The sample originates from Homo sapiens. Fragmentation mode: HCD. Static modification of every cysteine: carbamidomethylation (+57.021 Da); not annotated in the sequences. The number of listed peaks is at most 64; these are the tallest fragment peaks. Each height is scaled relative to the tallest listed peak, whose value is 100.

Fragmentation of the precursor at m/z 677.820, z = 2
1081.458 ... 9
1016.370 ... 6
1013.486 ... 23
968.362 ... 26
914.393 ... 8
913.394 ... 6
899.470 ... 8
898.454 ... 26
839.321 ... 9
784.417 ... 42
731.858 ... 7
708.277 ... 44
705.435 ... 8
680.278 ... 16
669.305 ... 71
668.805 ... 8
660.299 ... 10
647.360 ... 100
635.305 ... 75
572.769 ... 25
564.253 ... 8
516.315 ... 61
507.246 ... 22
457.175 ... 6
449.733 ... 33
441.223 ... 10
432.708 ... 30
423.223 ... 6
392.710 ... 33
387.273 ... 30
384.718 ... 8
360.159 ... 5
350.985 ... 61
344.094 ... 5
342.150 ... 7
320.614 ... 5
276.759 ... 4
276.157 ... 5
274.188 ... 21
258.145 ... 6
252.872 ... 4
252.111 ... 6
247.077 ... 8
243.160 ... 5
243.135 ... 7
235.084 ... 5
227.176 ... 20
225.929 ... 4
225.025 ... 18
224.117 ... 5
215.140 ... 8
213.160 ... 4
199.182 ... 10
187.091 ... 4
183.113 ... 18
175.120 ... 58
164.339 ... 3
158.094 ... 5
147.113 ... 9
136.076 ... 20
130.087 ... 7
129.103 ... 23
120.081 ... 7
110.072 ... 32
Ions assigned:
- 175.120: y(1) +R
- 274.188: y(2) +V
- 387.273: y(3) +L
- 516.315: y(4) +E
- 647.360: y(5) +M
- 784.417: y(6) +H
- 392.710: y(6) 2+
- 898.454: y(7) +N
- 449.733: y(7) 2+
- 1013.486: y(8) +D
- 507.246: y(8) 2+
- 572.769: y(9) 2+ +M
- 342.150: b(3) +(pyro)-QVM
- 457.175: b(4) +D
- 708.277: b(6) +NH
- 839.321: b(7) +M
- 968.362: b(8) +E
- 1081.458: b(9) +L
- 158.094: y(1)-NH3
- 441.223: y(7)-NH3 2+
- 564.253: y(9)-NH3 2+
- 183.113: a(2)
- 668.805: prec-H2O 2+
- 669.305: prec-NH3 2+
- 213.160: int(LV)
- 215.140: int(EL-CO)
- 224.117: int(NH-CO)
- 243.135: int(EL)
- 247.077: int(MD)
- 252.111: int(NH)
- 110.072: imm(H)
Rank 1: (pyro)-QVMDNHMELVR [99%]
Elemental formula: C56H91N17O18S2
Monoisotopic mass: 1353.6169 Da
Protein: Glutathione S-transferase Mu 5 (GSTM5, P46439)
Order taken from the database: Q1-V2